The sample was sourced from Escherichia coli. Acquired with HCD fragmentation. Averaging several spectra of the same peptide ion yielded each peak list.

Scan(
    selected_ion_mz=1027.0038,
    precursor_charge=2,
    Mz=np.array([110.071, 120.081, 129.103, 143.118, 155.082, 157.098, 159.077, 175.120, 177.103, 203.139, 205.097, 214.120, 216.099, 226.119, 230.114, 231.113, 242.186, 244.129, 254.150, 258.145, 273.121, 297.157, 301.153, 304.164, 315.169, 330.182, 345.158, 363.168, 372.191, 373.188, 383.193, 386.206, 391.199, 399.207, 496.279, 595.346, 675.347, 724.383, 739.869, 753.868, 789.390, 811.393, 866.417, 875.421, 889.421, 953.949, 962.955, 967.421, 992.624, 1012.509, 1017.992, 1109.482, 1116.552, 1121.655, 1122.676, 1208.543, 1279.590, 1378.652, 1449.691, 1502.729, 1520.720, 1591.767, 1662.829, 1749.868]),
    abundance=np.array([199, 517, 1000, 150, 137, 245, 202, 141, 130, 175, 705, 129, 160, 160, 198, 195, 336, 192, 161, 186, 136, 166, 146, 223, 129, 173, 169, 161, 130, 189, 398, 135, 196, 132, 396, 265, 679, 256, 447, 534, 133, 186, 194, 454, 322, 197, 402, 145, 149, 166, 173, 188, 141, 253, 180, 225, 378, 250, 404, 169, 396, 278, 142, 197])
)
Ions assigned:
205.097	b2
675.347	b8
120.081	immonium F
875.421	y19(2+)
1449.691	y15
383.193	int GPVE
1520.720	y16
1279.590	y13
1591.767	y17
1378.652	y14
1208.543	y12
304.164	b3
230.114	int SAA
1749.868	y19
391.199	b4
866.417	y19-18(2+)
244.129	int GVS
373.188	b4-18
1109.482	y11
258.145	int VSA
1017.992	precursor-18(2+)
1502.729	y16-18
297.157	int AAGP
254.150	int GPV
226.119	int AGP
301.153	int SAAA
967.421	y9
1662.829	y18
177.103	a2
214.120	int AAA
315.169	int GVSA
Matches:
1. FGVSAAAAVAVAAGPVEAAEEK, carrying a potassium ion in place of a proton (+37.956 Da) at an undetermined site - very strong, 99%
From protein: Large ribosomal subunit protein bL12 (rplL, P0A7K2) | Residues: 31-52 | Species: Escherichia coli